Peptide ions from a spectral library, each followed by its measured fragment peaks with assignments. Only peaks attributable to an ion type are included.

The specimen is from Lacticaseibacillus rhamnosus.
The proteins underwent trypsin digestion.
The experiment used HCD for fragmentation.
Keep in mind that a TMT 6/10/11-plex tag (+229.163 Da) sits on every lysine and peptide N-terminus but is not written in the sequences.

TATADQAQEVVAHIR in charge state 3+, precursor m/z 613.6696
175.119, 312 [y1]
230.170, 999 [whole tag]
574.340, 996 [b4]
595.369, 518 [y5]
689.364, 313 [b5]
694.435, 557 [y6]
817.431, 422 [b6]
823.476, 817 [y7]
951.536, 603 [y8]
Probability correct: 99%

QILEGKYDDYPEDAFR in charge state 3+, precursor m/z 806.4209
120.081, 128 [imm(F)]
136.076, 85 [imm(Y)]
158.092, 102 [y1-NH3]
175.119, 445 [y1]
230.170, 430 [whole tag]
305.160, 106 [y2-NH3]
330.233, 106 [a1]
342.129, 117 [internal-PED]
358.229, 443 [b1]
393.225, 853 [y3]
443.316, 79 [a2]
471.313, 203 [b2]
508.251, 116 [y4]
564.362, 127 [b6 2+]
584.395, 128 [b3]
645.892, 70 [b7 2+]
703.409, 414 [b8 2+]
713.437, 135 [b4]
734.346, 189 [y6]
760.922, 999 [b9 2+]
800.411, 49 [precursor-H2O 3+]
800.742, 180 [precursor-NH3 3+]
842.454, 296 [b10 2+]
852.907, 214 [y12 2+]
853.410, 270 [y12 2+ M+1]
897.411, 853 [y7]
917.427, 98 [y13 2+]
955.502, 99 [b12 2+]
973.969, 105 [y14 2+]
974.471, 222 [y14 2+ M+1]
1004.507, 66 [b13-NH3 2+]
1012.436, 297 [y8]
1013.014, 393 [b13 2+]
1030.512, 220 [y15 2+]
1048.533, 122 [b14 2+]
1127.460, 66 [y9]
Probability correct: 99%

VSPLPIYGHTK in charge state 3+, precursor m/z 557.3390
110.071, 470 [imm(H)]
136.076, 278 [imm(Y)]
230.169, 318 [whole tag]
307.695, 330 [y3 2+]
336.205, 170 [y4 2+]
376.276, 225 [y1]
416.271, 195 [b2]
477.325, 575 [y2]
551.339, 247 [precursor-H2O 3+]
598.415, 155 [a4]
626.407, 999 [b4]
671.406, 274 [y4]
834.465, 241 [y5]
836.544, 189 [b6]
947.549, 153 [y6]
1056.635, 187 [b8]
Probability correct: 99%

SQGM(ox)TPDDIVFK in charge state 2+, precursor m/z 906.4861
230.170, 143 [whole tag]
317.203, 39 [b1]
376.276, 101 [y1]
417.266, 29 [a2]
445.261, 43 [b2]
523.345, 118 [y2]
585.318, 20 [b4-CH4SO]
622.413, 44 [y3]
649.321, 34 [b4]
686.365, 38 [b5-CH4SO]
735.497, 85 [y4]
750.364, 38 [b5]
850.532, 40 [y5]
874.487, 686 [precursor-CH4SO 2+]
874.987, 999 [precursor-CH4SO 2+ M+1]
898.451, 48 [b7-CH4SO]
1013.477, 61 [b8-CH4SO]
1062.602, 119 [y7]
1077.474, 26 [b8]
1225.624, 32 [b10-CH4SO]
Probability correct: 99%

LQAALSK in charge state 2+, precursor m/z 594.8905
230.170, 999 [whole tag]
315.259, 236 [a1]
343.255, 326 [b1]
376.276, 203 [y1]
443.319, 77 [a2]
463.308, 206 [y2]
471.312, 370 [b2]
542.347, 125 [b3]
576.392, 161 [y3]
586.380, 104 [precursor-NH3 2+]
613.389, 180 [b4]
647.430, 300 [y4]
718.467, 217 [y5]
726.467, 108 [b5]
829.495, 93 [y6-NH3]
846.526, 257 [y6]
Probability correct: 99%